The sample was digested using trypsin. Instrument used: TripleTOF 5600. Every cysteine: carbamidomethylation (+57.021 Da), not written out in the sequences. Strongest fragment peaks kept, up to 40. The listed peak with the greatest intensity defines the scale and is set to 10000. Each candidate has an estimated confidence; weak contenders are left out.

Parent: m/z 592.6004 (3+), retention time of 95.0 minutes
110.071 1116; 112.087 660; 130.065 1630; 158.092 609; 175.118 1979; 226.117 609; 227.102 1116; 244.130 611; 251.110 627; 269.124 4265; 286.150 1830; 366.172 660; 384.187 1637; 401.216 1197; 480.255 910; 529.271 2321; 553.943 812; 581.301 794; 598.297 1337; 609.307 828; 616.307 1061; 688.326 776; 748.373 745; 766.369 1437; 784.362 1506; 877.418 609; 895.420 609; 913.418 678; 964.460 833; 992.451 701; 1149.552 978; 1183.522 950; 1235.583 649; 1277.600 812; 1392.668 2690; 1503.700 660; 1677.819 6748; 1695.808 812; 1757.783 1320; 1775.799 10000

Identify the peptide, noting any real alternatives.
ERPPEREWS[Phospho]GAPER
Certainty: near certain, 99%

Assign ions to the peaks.
  175.118 y1+
  401.216 y3+
  529.271 y5+
  286.150 b2+
  480.255 b4+
  158.092 y1-NH3+
  384.187 y3-NH3+
  598.297 y6-H3PO4+
  913.418 y8-H3PO4+
  1392.668 y12-H3PO4+
  269.124 b2-NH3+
  366.172 b3-NH3+
  748.373 b6-NH3+
  877.418 b7-NH3+
  1277.600 b11-H3PO4+
  1503.700 b13-H3PO4+
  226.117 int GAP
  227.102 int PE
  112.087 immonium R-NH3